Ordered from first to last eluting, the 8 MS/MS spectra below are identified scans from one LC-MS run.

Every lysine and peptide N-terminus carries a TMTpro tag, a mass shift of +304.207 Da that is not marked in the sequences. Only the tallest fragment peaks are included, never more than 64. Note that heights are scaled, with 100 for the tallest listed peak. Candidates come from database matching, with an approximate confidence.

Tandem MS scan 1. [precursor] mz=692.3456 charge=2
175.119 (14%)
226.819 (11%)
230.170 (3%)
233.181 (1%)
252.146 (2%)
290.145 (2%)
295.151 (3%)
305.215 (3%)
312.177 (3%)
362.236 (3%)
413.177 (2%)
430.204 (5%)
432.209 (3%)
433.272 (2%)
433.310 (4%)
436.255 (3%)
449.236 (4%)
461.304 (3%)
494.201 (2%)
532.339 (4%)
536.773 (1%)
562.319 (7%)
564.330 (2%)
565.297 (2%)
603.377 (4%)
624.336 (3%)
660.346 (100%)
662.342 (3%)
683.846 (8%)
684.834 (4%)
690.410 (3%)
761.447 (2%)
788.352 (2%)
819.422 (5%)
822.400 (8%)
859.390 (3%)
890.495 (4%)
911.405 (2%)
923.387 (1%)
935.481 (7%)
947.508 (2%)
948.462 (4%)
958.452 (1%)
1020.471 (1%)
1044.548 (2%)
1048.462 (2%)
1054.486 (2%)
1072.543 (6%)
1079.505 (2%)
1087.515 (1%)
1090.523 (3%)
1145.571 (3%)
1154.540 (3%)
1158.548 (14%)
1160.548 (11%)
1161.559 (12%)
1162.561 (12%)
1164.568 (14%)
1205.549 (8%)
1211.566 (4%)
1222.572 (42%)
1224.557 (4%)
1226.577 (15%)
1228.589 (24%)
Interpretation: GVAASAEGM(ox)DR
Confidence: high, 90%
Could also be: none
Error: -1.3 ppm
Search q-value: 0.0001
Protein: Uridylate kinase (pyrH, Q6MGY5)
Peak annotations:
175.119 (14%) y1
226.819 (11%) ?
230.170 (3%) ?
233.181 (1%) ?
252.146 (2%) ?
290.145 (2%) y2
295.151 (3%) ?
305.215 (3%) tag ion
312.177 (3%) ?
362.236 (3%) b1
413.177 (2%) ?
430.204 (5%) y4-CH4SO
432.209 (3%) ?
433.272 (2%) ?
433.310 (4%) a2
436.255 (3%) ?
449.236 (4%) ?
461.304 (3%) b2
494.201 (2%) y4
532.339 (4%) b3
536.773 (1%) ?
562.319 (7%) ?
564.330 (2%) ?
565.297 (2%) ?
603.377 (4%) b4
624.336 (3%) ?
660.346 (100%) prec-CH4SO²⁺
662.342 (3%) ?
683.846 (8%) ?
684.834 (4%) ?
690.410 (3%) b5
761.447 (2%) b6
788.352 (2%) y8-CH4SO
819.422 (5%) ?
822.400 (8%) ?
859.390 (3%) y9-CH4SO
890.495 (4%) b7
911.405 (2%) ?
923.387 (1%) y9
935.481 (7%) ?
947.508 (2%) b8
948.462 (4%) ?
958.452 (1%) y10-CH4SO
1020.471 (1%) ?
1044.548 (2%) ?
1048.462 (2%) ?
1054.486 (2%) ?
1072.543 (6%) ?
1079.505 (2%) ?
1087.515 (1%) ?
1090.523 (3%) ?
1145.571 (3%) b10-CH4SO
1154.540 (3%) ?
1158.548 (14%) ?
1160.548 (11%) ?
1161.559 (12%) ?
1162.561 (12%) ?
1164.568 (14%) ?
1205.549 (8%) ?
1211.566 (4%) ?
1222.572 (42%) ?
1224.557 (4%) ?
1226.577 (15%) ?
1228.589 (24%) ?
Probably co-isolated: MEQELHHR, 2+, precursor 692.36. Ions: y2 = 312.177; y3 = 449.236; y4 = 562.319; b2 = 565.297; y6 = 819.422; b4 = 822.400; b5 = 935.481; y7 = 948.462; b6 = 1072.543

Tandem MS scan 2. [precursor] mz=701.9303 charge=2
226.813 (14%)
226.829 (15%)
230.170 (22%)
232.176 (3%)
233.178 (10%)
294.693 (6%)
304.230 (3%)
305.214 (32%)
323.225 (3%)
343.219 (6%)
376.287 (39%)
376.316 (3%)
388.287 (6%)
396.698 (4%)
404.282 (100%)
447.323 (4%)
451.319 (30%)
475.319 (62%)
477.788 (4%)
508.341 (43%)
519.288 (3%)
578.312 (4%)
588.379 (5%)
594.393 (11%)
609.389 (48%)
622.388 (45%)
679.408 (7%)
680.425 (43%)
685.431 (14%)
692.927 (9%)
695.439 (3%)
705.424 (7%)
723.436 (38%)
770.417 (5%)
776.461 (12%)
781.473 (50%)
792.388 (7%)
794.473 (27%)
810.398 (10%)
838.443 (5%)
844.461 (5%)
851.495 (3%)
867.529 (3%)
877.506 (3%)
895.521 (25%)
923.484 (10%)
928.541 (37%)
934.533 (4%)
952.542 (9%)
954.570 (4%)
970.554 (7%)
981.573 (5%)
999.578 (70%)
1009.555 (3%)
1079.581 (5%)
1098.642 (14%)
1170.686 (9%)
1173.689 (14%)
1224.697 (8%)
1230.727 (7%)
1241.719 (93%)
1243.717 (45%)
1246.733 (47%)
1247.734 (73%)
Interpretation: VAFTATGK
Confidence: very high, 99%
Could also be: none
Error: -1.2 ppm
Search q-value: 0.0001
Protein: YceI protein (yceI, Q6MP59)
Peak annotations:
226.813 (14%) ?
226.829 (15%) ?
230.170 (22%) ?
232.176 (3%) ?
233.178 (10%) ?
294.693 (6%) ?
304.230 (3%) ?
305.214 (32%) tag ion
323.225 (3%) ?
343.219 (6%) ?
376.287 (39%) a1
376.316 (3%) ?
388.287 (6%) ?
396.698 (4%) ?
404.282 (100%) b1
447.323 (4%) a2
451.319 (30%) y1
475.319 (62%) b2
477.788 (4%) ?
508.341 (43%) y2
519.288 (3%) ?
578.312 (4%) ?
588.379 (5%) ?
594.393 (11%) a3
609.389 (48%) y3
622.388 (45%) b3
679.408 (7%) ?
680.425 (43%) y4
685.431 (14%) ?
692.927 (9%) prec-H2O²⁺
695.439 (3%) a4
705.424 (7%) b4-H2O
723.436 (38%) b4
770.417 (5%) ?
776.461 (12%) b5-H2O
781.473 (50%) y5
792.388 (7%) ?
794.473 (27%) b5
810.398 (10%) ?
838.443 (5%) ?
844.461 (5%) ?
851.495 (3%) ?
867.529 (3%) a6
877.506 (3%) b6-H2O
895.521 (25%) b6
923.484 (10%) ?
928.541 (37%) y6
934.533 (4%) b7-H2O
952.542 (9%) b7
954.570 (4%) ?
970.554 (7%) ?
981.573 (5%) y7-H2O
999.578 (70%) y7
1009.555 (3%) ?
1079.581 (5%) ?
1098.642 (14%) ?
1170.686 (9%) ?
1173.689 (14%) ?
1224.697 (8%) ?
1230.727 (7%) ?
1241.719 (93%) ?
1243.717 (45%) ?
1246.733 (47%) ?
1247.734 (73%) ?

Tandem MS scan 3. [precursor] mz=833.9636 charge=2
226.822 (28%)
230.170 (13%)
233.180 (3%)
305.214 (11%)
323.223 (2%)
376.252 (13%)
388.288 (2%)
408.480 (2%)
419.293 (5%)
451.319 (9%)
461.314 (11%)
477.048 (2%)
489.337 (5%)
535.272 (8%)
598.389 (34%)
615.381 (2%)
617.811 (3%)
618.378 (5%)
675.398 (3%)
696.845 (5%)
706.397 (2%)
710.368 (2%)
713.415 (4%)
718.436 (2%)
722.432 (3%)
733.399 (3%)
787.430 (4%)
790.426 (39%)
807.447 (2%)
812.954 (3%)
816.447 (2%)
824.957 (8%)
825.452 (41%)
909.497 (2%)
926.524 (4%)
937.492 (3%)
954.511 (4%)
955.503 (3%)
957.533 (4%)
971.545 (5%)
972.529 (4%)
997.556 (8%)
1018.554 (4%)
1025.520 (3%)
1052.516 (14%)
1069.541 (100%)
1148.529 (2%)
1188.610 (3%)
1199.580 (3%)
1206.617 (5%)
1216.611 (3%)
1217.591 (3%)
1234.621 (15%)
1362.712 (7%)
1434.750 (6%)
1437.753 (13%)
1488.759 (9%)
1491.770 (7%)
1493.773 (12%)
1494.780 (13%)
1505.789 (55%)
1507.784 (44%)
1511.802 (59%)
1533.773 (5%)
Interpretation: RGMTGFDFK
Confidence: very high, 99%
Could also be: none
Error: -1.9 ppm
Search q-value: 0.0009
Protein: Large ribosomal subunit protein uL2 (rplB, Q6MJ17)
Peak annotations:
226.822 (28%) ?
230.170 (13%) ?
233.180 (3%) ?
305.214 (11%) tag ion
323.223 (2%) ?
376.252 (13%) ?
388.288 (2%) ?
408.480 (2%) ?
419.293 (5%) ?
451.319 (9%) y1
461.314 (11%) b1
477.048 (2%) ?
489.337 (5%) ?
535.272 (8%) b7²⁺
598.389 (34%) y2
615.381 (2%) ?
617.811 (3%) ?
618.378 (5%) ?
675.398 (3%) ?
696.845 (5%) ?
706.397 (2%) ?
710.368 (2%) ?
713.415 (4%) y3
718.436 (2%) ?
722.432 (3%) ?
733.399 (3%) b4-NH3
787.430 (4%) ?
790.426 (39%) b5-NH3
807.447 (2%) b5
812.954 (3%) ?
816.447 (2%) ?
824.957 (8%) prec-H2O²⁺
825.452 (41%) prec-NH3²⁺
909.497 (2%) ?
926.524 (4%) a6
937.492 (3%) b6-NH3
954.511 (4%) b6
955.503 (3%) ?
957.533 (4%) ?
971.545 (5%) ?
972.529 (4%) ?
997.556 (8%) ?
1018.554 (4%) y6
1025.520 (3%) ?
1052.516 (14%) b7-NH3
1069.541 (100%) b7
1148.529 (2%) ?
1188.610 (3%) y8-H2O
1199.580 (3%) b8-NH3
1206.617 (5%) y8
1216.611 (3%) b8
1217.591 (3%) ?
1234.621 (15%) ?
1362.712 (7%) ?
1434.750 (6%) ?
1437.753 (13%) ?
1488.759 (9%) ?
1491.770 (7%) ?
1493.773 (12%) ?
1494.780 (13%) ?
1505.789 (55%) ?
1507.784 (44%) ?
1511.802 (59%) ?
1533.773 (5%) ?

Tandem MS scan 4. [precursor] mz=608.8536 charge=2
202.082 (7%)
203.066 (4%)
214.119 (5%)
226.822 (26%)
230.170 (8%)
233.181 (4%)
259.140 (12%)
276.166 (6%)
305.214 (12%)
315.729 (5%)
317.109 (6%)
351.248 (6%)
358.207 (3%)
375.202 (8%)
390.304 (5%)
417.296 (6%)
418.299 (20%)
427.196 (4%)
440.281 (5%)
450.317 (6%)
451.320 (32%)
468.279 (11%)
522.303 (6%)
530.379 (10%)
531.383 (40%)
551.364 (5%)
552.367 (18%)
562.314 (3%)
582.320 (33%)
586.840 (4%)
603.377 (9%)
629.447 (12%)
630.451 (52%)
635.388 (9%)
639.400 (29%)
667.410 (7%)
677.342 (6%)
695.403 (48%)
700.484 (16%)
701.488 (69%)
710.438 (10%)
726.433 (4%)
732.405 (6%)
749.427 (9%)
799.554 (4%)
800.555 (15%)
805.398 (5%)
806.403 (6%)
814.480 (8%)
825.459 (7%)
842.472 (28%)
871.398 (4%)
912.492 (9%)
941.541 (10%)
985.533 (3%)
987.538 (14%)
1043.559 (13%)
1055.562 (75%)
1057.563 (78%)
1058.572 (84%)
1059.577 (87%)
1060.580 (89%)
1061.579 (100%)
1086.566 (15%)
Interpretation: YNLFVTR
Confidence: very high, 99%
Could also be: none
Error: -0.8 ppm
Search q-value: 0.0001
Protein: Uncharacterized protein (Bd1687, Q6MME7)
Peak annotations:
202.082 (7%) ?
203.066 (4%) ?
214.119 (5%) ?
226.822 (26%) ?
230.170 (8%) ?
233.181 (4%) ?
259.140 (12%) y2-NH3
276.166 (6%) y2
305.214 (12%) tag ion
315.729 (5%) ?
317.109 (6%) ?
351.248 (6%) ?
358.207 (3%) y3-NH3
375.202 (8%) ?
390.304 (5%) ?
417.296 (6%) ?
418.299 (20%) ?
427.196 (4%) ?
440.281 (5%) a1
450.317 (6%) ?
451.320 (32%) ?
468.279 (11%) b1
522.303 (6%) y4
530.379 (10%) ?
531.383 (40%) ?
551.364 (5%) ?
552.367 (18%) ?
562.314 (3%) ?
582.320 (33%) b2
586.840 (4%) ?
603.377 (9%) ?
629.447 (12%) ?
630.451 (52%) ?
635.388 (9%) y5
639.400 (29%) ?
667.410 (7%) a3
677.342 (6%) ?
695.403 (48%) b3
700.484 (16%) ?
701.488 (69%) ?
710.438 (10%) ?
726.433 (4%) ?
732.405 (6%) y6-NH3
749.427 (9%) y6
799.554 (4%) ?
800.555 (15%) ?
805.398 (5%) ?
806.403 (6%) ?
814.480 (8%) a4
825.459 (7%) ?
842.472 (28%) b4
871.398 (4%) ?
912.492 (9%) ?
941.541 (10%) b5
985.533 (3%) ?
987.538 (14%) ?
1043.559 (13%) ?
1055.562 (75%) ?
1057.563 (78%) ?
1058.572 (84%) ?
1059.577 (87%) ?
1060.580 (89%) ?
1061.579 (100%) ?
1086.566 (15%) ?

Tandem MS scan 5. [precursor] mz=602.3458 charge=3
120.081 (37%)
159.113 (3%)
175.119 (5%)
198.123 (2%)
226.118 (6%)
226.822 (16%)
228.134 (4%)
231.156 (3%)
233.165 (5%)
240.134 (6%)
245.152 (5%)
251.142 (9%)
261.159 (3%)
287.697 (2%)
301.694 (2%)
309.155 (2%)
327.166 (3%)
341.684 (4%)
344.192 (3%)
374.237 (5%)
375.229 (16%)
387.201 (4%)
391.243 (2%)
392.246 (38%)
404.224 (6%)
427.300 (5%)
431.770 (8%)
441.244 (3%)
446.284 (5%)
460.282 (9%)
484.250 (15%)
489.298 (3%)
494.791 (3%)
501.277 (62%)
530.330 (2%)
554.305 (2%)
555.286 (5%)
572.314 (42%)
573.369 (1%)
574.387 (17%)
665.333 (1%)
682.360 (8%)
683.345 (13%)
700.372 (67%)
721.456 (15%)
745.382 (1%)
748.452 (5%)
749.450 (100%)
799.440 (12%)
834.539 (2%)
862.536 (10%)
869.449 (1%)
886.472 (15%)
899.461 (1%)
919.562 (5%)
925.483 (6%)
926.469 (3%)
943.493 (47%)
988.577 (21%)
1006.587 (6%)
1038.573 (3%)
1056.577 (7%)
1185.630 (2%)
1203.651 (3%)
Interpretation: SPIFLGSVQAPGATR
Confidence: very high, 99%
Could also be: none
Error: -0.7 ppm
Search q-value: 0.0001
Protein: Prepilin-type N-terminal cleavage/methylation domain-containing protein (Bd2724, Q6MJP6)
Peak annotations:
120.081 (37%) Imm-F
159.113 (3%) ?
175.119 (5%) y1
198.123 (2%) ?
226.118 (6%) internal APG
226.822 (16%) ?
228.134 (4%) internal VQ
231.156 (3%) ?
233.165 (5%) internal IF-CO
240.134 (6%) ?
245.152 (5%) ?
251.142 (9%) y5²⁺
261.159 (3%) internal IF
287.697 (2%) ?
301.694 (2%) ?
309.155 (2%) ?
327.166 (3%) internal PGAT
341.684 (4%) y7-H2O²⁺
344.192 (3%) ?
374.237 (5%) ?
375.229 (16%) ?
387.201 (4%) y4-NH3
391.243 (2%) ?
392.246 (38%) b1
404.224 (6%) y4
427.300 (5%) ?
431.770 (8%) ?
441.244 (3%) ?
446.284 (5%) ?
460.282 (9%) ?
484.250 (15%) y5-NH3
489.298 (3%) b2
494.791 (3%) ?
501.277 (62%) y5
530.330 (2%) ?
554.305 (2%) y6-H2O
555.286 (5%) y6-NH3
572.314 (42%) y6
573.369 (1%) ?
574.387 (17%) a3
665.333 (1%) ?
682.360 (8%) y7-H2O
683.345 (13%) y7-NH3
700.372 (67%) y7
721.456 (15%) a4
745.382 (1%) ?
748.452 (5%) ?
749.450 (100%) b4
799.440 (12%) y8
834.539 (2%) a5
862.536 (10%) b5
869.449 (1%) y9-NH3
886.472 (15%) y9
899.461 (1%) ?
919.562 (5%) b6
925.483 (6%) y10-H2O
926.469 (3%) y10-NH3
943.493 (47%) y10
988.577 (21%) b7-H2O
1006.587 (6%) b7
1038.573 (3%) y11-H2O
1056.577 (7%) y11
1185.630 (2%) y12-H2O
1203.651 (3%) y12

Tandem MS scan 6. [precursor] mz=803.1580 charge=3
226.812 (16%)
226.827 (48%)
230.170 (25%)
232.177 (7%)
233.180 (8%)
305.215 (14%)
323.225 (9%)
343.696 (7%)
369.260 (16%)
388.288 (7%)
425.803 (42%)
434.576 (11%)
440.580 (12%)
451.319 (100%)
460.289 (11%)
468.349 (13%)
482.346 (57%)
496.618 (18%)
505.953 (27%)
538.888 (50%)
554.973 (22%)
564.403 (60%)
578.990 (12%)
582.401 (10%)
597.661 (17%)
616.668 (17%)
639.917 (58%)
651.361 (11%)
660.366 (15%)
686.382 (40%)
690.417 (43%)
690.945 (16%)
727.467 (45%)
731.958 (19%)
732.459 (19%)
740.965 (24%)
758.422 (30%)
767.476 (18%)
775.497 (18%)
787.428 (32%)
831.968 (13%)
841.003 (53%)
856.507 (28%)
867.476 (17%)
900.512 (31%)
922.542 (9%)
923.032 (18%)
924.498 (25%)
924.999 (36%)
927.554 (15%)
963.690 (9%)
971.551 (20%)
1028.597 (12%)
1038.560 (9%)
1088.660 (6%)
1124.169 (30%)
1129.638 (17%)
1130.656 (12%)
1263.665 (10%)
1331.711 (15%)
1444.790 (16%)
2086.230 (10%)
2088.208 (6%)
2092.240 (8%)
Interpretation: KLIISDTTAEYLK
Confidence: very high, 99%
Could also be: none
Error: -1.4 ppm
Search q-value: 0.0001
Protein: Cell shape-determining protein MreB (mreB, Q6MMA0)
Peak annotations:
226.812 (16%) ?
226.827 (48%) ?
230.170 (25%) ?
232.177 (7%) ?
233.180 (8%) ?
305.215 (14%) tag ion
323.225 (9%) ?
343.696 (7%) ?
369.260 (16%) b1²⁺
388.288 (7%) ?
425.803 (42%) b2²⁺
434.576 (11%) ?
440.580 (12%) ?
451.319 (100%) y1
460.289 (11%) ?
468.349 (13%) ?
482.346 (57%) b3²⁺
496.618 (18%) ?
505.953 (27%) ?
538.888 (50%) b4²⁺
554.973 (22%) ?
564.403 (60%) y2
578.990 (12%) ?
582.401 (10%) b5²⁺
597.661 (17%) ?
616.668 (17%) ?
639.917 (58%) b6²⁺
651.361 (11%) ?
660.366 (15%) ?
686.382 (40%) ?
690.417 (43%) ?
690.945 (16%) ?
727.467 (45%) y3
731.958 (19%) b8-H2O²⁺
732.459 (19%) b8-NH3²⁺
740.965 (24%) b8²⁺
758.422 (30%) ?
767.476 (18%) b9-H2O²⁺
775.497 (18%) ?
787.428 (32%) ?
831.968 (13%) ?
841.003 (53%) b10²⁺
856.507 (28%) y4
867.476 (17%) ?
900.512 (31%) ?
922.542 (9%) b11²⁺
923.032 (18%) ?
924.498 (25%) ?
924.999 (36%) ?
927.554 (15%) y5
963.690 (9%) b3
971.551 (20%) ?
1028.597 (12%) y6
1038.560 (9%) ?
1088.660 (6%) ?
1124.169 (30%) ?
1129.638 (17%) y7
1130.656 (12%) ?
1263.665 (10%) ?
1331.711 (15%) y9
1444.790 (16%) y10
2086.230 (10%) ?
2088.208 (6%) ?
2092.240 (8%) ?

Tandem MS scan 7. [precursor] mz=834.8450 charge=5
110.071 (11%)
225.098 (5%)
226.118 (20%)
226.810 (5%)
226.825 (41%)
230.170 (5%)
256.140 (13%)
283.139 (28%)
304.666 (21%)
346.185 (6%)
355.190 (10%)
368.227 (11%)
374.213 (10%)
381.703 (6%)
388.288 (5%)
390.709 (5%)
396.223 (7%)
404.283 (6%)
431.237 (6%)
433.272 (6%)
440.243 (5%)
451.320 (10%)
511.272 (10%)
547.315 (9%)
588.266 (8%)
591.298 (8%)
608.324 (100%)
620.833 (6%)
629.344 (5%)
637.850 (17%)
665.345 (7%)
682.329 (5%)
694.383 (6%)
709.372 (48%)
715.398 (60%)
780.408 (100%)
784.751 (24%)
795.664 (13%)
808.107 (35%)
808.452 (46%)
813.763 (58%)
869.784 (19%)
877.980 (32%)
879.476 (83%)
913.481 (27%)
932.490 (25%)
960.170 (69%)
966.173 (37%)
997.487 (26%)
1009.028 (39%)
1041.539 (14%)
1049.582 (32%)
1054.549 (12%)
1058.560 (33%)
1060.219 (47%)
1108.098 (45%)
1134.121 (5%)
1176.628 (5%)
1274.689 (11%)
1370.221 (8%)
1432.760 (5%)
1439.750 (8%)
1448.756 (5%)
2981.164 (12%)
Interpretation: QNFSTDKPLDFDVVHSWLGTPQGIVATPHAQR
Confidence: very high, 99%
Could also be: none
Error: -1.4 ppm
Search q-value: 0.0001
Protein: GTP cyclohydrolase FolE2 (folE2, Q6MKE9)
Peak annotations:
110.071 (11%) Imm-H
225.098 (5%) internal HS
226.118 (20%) internal PQ
226.810 (5%) ?
226.825 (41%) ?
230.170 (5%) ?
256.140 (13%) y4²⁺
283.139 (28%) internal PQG
304.666 (21%) y5²⁺
346.185 (6%) y6-H2O²⁺
355.190 (10%) y6²⁺
368.227 (11%) ?
374.213 (10%) y3
381.703 (6%) y7-H2O²⁺
388.288 (5%) ?
390.709 (5%) y7²⁺
396.223 (7%) internal PQGI
404.283 (6%) ?
431.237 (6%) y8-H2O²⁺
433.272 (6%) b1
440.243 (5%) y8²⁺
451.320 (10%) ?
511.272 (10%) y4
547.315 (9%) b2
588.266 (8%) internal PLDFD
591.298 (8%) y5-NH3
608.324 (100%) y5
620.833 (6%) ?
629.344 (5%) ?
637.850 (17%) y12²⁺
665.345 (7%) ?
682.329 (5%) ?
694.383 (6%) b3
709.372 (48%) y6
715.398 (60%) b7²⁺
780.408 (100%) y7
784.751 (24%) b15³⁺
795.664 (13%) ?
808.107 (35%) ?
808.452 (46%) ?
813.763 (58%) b16³⁺
869.784 (19%) ?
877.980 (32%) b10²⁺
879.476 (83%) y8
913.481 (27%) b18³⁺
932.490 (25%) b19³⁺
960.170 (69%) ?
966.173 (37%) b20³⁺
997.487 (26%) b6
1009.028 (39%) b12²⁺
1041.539 (14%) ?
1049.582 (32%) y10
1054.549 (12%) ?
1058.560 (33%) b13²⁺
1060.219 (47%) b23³⁺
1108.098 (45%) b14²⁺
1134.121 (5%) ?
1176.628 (5%) b15²⁺
1274.689 (11%) y12
1370.221 (8%) ?
1432.760 (5%) y14
1439.750 (8%) b20-H2O²⁺
1448.756 (5%) b20²⁺
2981.164 (12%) ?

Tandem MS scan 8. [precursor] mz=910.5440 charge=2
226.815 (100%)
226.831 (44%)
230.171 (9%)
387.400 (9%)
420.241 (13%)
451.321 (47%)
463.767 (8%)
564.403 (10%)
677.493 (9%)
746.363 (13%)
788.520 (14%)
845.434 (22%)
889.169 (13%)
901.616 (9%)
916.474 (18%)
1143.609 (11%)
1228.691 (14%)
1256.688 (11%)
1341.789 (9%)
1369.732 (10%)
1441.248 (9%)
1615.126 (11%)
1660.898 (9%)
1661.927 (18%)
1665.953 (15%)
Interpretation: DYYVALNLLK
Confidence: very high, 99%
Could also be: none
Error: -0.3 ppm
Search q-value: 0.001
Protein: Putative serine/threonine protein phosphatase (Bd2641, Q6MJX5)
Peak annotations:
226.815 (100%) ?
226.831 (44%) ?
230.171 (9%) ?
387.400 (9%) ?
420.241 (13%) b1
451.321 (47%) y1
463.767 (8%) ?
564.403 (10%) y2
677.493 (9%) y3
746.363 (13%) b3
788.520 (14%) ?
845.434 (22%) b4
889.169 (13%) ?
901.616 (9%) ?
916.474 (18%) b5
1143.609 (11%) b7
1228.691 (14%) a8
1256.688 (11%) b8
1341.789 (9%) ?
1369.732 (10%) ?
1441.248 (9%) ?
1615.126 (11%) ?
1660.898 (9%) ?
1661.927 (18%) ?
1665.953 (15%) ?

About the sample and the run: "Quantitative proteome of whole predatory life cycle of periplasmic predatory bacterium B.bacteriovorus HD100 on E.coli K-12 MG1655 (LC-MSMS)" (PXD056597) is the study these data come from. The sample was obtained from Bdellovibrio bacteriovorus HD100. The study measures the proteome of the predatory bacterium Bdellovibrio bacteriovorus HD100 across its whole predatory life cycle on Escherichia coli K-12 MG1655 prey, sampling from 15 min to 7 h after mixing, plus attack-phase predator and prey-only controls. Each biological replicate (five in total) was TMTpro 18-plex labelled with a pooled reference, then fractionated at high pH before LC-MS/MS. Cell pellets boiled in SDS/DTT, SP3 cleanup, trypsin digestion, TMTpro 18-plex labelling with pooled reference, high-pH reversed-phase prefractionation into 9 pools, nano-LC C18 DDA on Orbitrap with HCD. Experimental condition: strain: HD100 and K-12 MG1655; material: cell pellet; genotype: wild type; medium: Ca/HEPES buffer. The peptides result from digestion with trypsin. The mass spectrometer was Orbitrap Fusion Lumos.